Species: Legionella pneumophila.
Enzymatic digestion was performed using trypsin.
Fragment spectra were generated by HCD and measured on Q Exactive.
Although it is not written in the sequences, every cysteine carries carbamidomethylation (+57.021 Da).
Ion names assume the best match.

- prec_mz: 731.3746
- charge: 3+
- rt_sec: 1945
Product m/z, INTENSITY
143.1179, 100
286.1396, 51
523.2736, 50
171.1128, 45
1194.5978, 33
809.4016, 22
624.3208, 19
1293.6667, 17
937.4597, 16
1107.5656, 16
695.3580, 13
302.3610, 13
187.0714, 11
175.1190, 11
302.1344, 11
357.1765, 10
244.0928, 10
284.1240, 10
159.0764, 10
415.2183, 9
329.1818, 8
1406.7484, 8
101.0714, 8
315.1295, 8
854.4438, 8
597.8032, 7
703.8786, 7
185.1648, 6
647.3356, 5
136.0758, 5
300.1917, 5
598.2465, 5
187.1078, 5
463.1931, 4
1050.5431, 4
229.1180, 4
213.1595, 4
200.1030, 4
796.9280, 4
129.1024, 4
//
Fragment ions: y1 +R 175.1190 | y4 +PNH 523.2736 | y5 +T 624.3208 | y6 +A 695.3580 | y7 +N 809.4016 | y8 +Q 937.4597 | y9 +L 1050.5431 | y10 +G 1107.5656 | y11 +S 1194.5978 | y11 2+ 597.8032 | y12 +V 1293.6667 | y12 2+ 647.3356 | y13 +I 1406.7484 | y13 2+ 703.8786 | y15 2+ +SV 796.9280 | y16 2+ +D 854.4438 | b2 +GL 171.1128 | b3 +D 286.1396 | b4 +A 357.1765 | a2 143.1179 | a4 329.1818 | internal DA-CO 159.0764 | internal VI-CO 185.1648 | internal DA 187.0714 | internal SV 187.1078 | internal AQ 200.1030 | internal VI 213.1595 | internal LD 229.1180 | internal QD 244.0928 | internal DSV-H2O 284.1240 | internal SVI 300.1917 | internal DSV 302.1344 | internal DAQ 315.1295 | internal DSVI 415.2183 | Q immonium 101.0714
Rank 1: GLDAQDSVIVSGLQNATPNHR (99%)
Mods: none | Monoisotopic mass: 2191.0982 Da | Error: +1.7 ppm | Bond coverage: 16 of 20 | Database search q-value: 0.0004 | Source protein: Efflux RND transporter periplasmic adaptor subunit (lmxE, Q8RNR1) | Neutral mass: 2191.102 Da | Order not shown by the fragments: G1-L2, S7-V8, P18-H20